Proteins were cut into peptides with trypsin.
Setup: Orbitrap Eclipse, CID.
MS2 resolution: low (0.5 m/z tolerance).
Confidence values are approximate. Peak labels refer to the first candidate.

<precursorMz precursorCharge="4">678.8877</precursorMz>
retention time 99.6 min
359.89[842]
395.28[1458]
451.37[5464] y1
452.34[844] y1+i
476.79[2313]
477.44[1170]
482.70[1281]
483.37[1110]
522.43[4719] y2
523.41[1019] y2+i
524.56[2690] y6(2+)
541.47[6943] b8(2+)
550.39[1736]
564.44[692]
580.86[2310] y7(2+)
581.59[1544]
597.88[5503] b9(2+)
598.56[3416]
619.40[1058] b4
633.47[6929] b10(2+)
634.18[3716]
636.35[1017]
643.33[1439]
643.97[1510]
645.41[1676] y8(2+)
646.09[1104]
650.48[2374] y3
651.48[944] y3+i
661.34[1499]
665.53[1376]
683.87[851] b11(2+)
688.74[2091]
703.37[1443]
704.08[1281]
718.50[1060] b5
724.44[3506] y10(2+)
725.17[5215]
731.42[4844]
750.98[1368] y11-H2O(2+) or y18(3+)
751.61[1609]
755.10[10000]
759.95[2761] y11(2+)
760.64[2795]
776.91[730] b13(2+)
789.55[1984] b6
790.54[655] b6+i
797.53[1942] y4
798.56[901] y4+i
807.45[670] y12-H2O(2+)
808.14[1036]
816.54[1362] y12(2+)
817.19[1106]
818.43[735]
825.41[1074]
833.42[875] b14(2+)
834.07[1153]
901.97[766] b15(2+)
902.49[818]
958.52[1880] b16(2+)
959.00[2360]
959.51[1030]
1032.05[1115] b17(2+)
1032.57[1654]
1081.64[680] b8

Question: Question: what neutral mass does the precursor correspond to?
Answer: Take the m/z, subtract 1.00728, multiply what remains by 4, and you get 2711.522 Da.

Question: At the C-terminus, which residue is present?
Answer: K (lysine).

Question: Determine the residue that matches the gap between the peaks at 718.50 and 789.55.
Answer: The gap equals 71.05 and corresponds to alanine (A), which has a residue mass of 71.04.

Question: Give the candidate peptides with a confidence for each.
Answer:
* [+304.2071]-SAGVVAYELATGEIHIFQAK[+304.2071] [99%]

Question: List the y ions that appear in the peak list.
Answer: y1, y2, y3, y4, y6, y7, y8, y10, y11 and y12.

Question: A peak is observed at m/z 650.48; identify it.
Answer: m/z 650.48 represents y3, namely the last 3 residues (QAK), charge 1+.

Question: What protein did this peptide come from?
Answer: Succinate dehydrogenase flavoprotein subunit (KY5_4959c, A0A291QEP0), residues 177 to 196.

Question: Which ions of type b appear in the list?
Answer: b4, b5, b6, b8, b9, b10, b11, b13, b14, b15, b16 and b17.